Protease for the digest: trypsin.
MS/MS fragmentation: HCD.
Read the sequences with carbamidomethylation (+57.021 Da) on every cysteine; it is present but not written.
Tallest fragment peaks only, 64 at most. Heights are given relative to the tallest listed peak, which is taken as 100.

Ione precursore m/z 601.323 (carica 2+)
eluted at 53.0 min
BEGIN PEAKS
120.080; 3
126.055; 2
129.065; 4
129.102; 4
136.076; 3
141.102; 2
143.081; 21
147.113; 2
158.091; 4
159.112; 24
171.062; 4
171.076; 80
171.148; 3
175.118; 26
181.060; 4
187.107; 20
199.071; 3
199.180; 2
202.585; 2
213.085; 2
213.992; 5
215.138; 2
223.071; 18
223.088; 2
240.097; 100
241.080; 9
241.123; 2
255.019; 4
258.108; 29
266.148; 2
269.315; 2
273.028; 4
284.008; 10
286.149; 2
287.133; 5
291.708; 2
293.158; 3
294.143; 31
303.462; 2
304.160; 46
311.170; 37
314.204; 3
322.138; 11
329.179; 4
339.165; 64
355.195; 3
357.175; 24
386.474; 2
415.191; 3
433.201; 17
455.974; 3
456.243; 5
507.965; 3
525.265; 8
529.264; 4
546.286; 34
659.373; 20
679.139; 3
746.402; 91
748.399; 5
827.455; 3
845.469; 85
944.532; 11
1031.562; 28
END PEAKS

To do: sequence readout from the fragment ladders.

The precursor at m/z 601.323, charge 2+, has a neutral mass of 1200.631 Da.

Starting from water plus a proton (19.018), the y series reads from the C-terminus:
y1 175.118: +156.100 = R
y2 304.160: +129.042 = E
y3 433.201: +129.041 = E
y4 546.286: +113.085 = L/I
y5 659.373: +113.087 = L/I
y6 746.402: +87.029 = S
y7 845.469: +99.067 = V
y8 944.532: +99.063 = V
y9 1031.562: +87.030 = S
Remainder from the last y ion to MH+: 170.08 = Q with the terminal +42.01

The b-ion series, read from the N-terminus, with a start of 1.007 (one proton):
b1 171.076: +170.069 = Q with the terminal +42.01
b2 258.108: +87.032 = S
b3 357.175: +99.067 = V
b4 456.243: +99.068 = V

The matched peptide reads [+42.0106]-QSVVSLLEER and has a calculated mass of 1200.635 Da. Telling L from I takes more than these masses.

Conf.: 99%
Annotated peaks: a1 at 143.08, y1-NH3 at 158.09, SV-CO internal at 159.11, b1 at 171.08, y1 at 175.12, SV internal at 187.11, b2-H2O at 240.10, b2-NH3 at 241.08, b2 at 258.11, y2-H2O at 286.15, y2-NH3 at 287.13, y2 at 304.16, SLL internal at 314.20, a3 at 329.18, b3-H2O at 339.17, b3 at 357.18, y3-H2O at 415.19, y3 at 433.20, b4 at 456.24, b5-H2O at 525.27, y4-NH3 at 529.26, y4 at 546.29, y5 at 659.37, y6 at 746.40, y7-H2O at 827.46, y7 at 845.47, y8 at 944.53, y9 at 1031.56